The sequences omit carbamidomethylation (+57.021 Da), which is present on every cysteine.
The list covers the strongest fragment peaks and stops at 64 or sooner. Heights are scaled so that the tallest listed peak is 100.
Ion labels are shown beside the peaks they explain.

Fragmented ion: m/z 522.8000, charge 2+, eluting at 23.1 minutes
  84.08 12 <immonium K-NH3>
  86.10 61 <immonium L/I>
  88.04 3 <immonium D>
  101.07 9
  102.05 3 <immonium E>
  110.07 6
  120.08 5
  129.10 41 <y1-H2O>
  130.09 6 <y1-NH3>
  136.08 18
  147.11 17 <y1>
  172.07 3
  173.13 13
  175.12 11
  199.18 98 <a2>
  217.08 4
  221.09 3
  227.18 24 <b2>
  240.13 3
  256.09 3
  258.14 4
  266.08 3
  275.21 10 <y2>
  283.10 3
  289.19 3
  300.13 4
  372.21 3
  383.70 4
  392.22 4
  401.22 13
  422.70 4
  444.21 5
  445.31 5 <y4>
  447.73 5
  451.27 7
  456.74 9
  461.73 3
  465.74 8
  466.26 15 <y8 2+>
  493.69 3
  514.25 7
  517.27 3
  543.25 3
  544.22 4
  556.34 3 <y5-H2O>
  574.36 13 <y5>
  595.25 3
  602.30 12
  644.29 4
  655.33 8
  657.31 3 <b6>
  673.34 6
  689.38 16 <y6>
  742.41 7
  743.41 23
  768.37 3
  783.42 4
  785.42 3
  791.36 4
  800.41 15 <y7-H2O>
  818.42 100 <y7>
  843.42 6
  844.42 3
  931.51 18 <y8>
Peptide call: LIEDEGIKK, probability 99%
Mods: none; Chemical formula: C46H81N11O16; Mass error: -0.8 ppm; Explained intensity: 64%; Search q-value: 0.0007; Measured neutral mass: 1043.585 Da; Stretches of unproven order: none

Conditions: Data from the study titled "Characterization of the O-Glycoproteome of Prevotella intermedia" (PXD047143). This one is from Prevotella intermedia ATCC 25611 = DSM 20706. Protease for the digest: trypsin. The measurements were made on Orbitrap Fusion Lumos.